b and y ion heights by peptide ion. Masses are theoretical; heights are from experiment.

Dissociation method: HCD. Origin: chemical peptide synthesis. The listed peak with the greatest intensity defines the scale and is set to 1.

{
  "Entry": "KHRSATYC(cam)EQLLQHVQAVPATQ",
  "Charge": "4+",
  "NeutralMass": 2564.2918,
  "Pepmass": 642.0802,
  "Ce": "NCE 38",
  "data": [[147.076, 1.000, "y1"], [248.124, 0.410, "y2"], [341.193, 0.030, "b6++"], [416.214, 0.090, "y4"], [422.262, 0.020, "b3"], [422.725, 0.070, "b7++"], [502.740, 0.130, "b8++"], [509.294, 0.020, "b4"], [567.261, 0.150, "b9++"], [580.331, 0.030, "b5"], [584.958, 0.150, "b14+++"], [617.981, 0.100, "b15+++"], [631.291, 0.230, "b10++"], [660.667, 0.170, "b16+++"], [681.379, 0.030, "b6"], [684.346, 0.070, "b17+++"], [687.833, 0.260, "b11++"], [744.375, 0.210, "b12++"], [808.404, 0.270, "b13++"], [844.442, 0.060, "b7"], [876.934, 0.230, "b14++"], [926.468, 0.220, "b15++"], [990.497, 0.180, "b16++"], [1026.016, 0.200, "b17++"], [1075.550, 0.070, "b18++"], [1133.516, 0.050, "b9"], [1261.574, 0.030, "b10"], [1374.658, 0.020, "b11"], [1487.742, 0.010, "b12"]]
}

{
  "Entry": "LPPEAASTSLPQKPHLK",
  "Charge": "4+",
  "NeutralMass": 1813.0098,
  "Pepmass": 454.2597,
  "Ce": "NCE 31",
  "data": [[147.113, 0.140, "y1"], [211.144, 0.160, "b2"], [260.197, 0.130, "y2"], [283.176, 0.100, "y7+++"], [424.261, 1.000, "y7++"], [437.239, 0.090, "b4"], [480.803, 0.080, "y8++"], [494.309, 0.320, "y4"], [508.277, 0.360, "b5"], [524.319, 0.120, "y9++"], [574.843, 0.110, "y10++"], [579.314, 0.190, "b6"], [618.359, 0.210, "y11++"], [622.404, 0.110, "y5"], [750.462, 0.090, "y6"], [847.515, 0.580, "y7"]]
}

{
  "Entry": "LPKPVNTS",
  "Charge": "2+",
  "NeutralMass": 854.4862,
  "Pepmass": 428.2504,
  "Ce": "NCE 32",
  "data": [[106.050, 0.360, "y1"], [207.098, 0.540, "y2"], [211.144, 0.190, "b2"], [321.140, 0.120, "y3"], [339.239, 0.220, "b3"], [371.708, 0.650, "y7++"], [375.729, 0.060, "b7++"], [517.262, 1.000, "y5"], [535.360, 0.190, "b5"], [645.357, 0.490, "y6"], [649.403, 0.520, "b6"], [742.409, 0.910, "y7"], [750.451, 0.130, "b7"]]
}

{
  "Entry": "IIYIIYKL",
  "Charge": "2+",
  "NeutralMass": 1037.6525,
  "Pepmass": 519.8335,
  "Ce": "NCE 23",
  "data": [[132.102, 0.200, "y1"], [227.175, 0.570, "b2"], [390.239, 0.120, "b3"], [423.260, 0.100, "y3"], [454.286, 0.170, "b7++"], [463.292, 0.910, "y7++"], [503.323, 0.080, "b4"], [536.344, 0.180, "y4"], [616.407, 0.090, "b5"], [649.428, 0.170, "y5"], [812.492, 1.000, "y6"], [925.576, 0.210, "y7"]]
}

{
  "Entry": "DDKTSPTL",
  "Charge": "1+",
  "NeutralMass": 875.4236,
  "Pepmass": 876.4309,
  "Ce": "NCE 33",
  "data": [[231.061, 0.040, "b2"], [233.150, 0.190, "y2"], [330.202, 0.830, "y3"], [359.156, 0.250, "b3"], [417.234, 0.370, "y4"], [460.204, 0.540, "b4"], [518.282, 0.040, "y5"], [547.236, 1.000, "b5"], [644.289, 0.040, "b6"], [646.377, 0.120, "y6"], [745.336, 0.090, "b7"], [761.404, 0.160, "y7"]]
}

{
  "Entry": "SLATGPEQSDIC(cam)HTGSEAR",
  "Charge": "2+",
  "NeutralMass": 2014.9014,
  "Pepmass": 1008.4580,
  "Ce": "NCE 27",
  "data": [[246.156, 0.222, "y2"], [519.252, 0.222, "y5"], [620.300, 0.222, "y6"], [757.359, 0.222, "y7"], [793.847, 0.556, "y14++"], [822.358, 1.000, "y15++"], [872.881, 1.000, "y16++"], [908.400, 0.778, "y17++"], [917.389, 0.333, "y8"], [986.443, 0.222, "b10"], [1030.474, 0.222, "y9"], [1145.500, 0.111, "y10"], [1232.532, 0.333, "y11"], [1360.591, 0.111, "y12"], [1586.686, 0.222, "y14"], [1643.708, 0.222, "y15"]]
}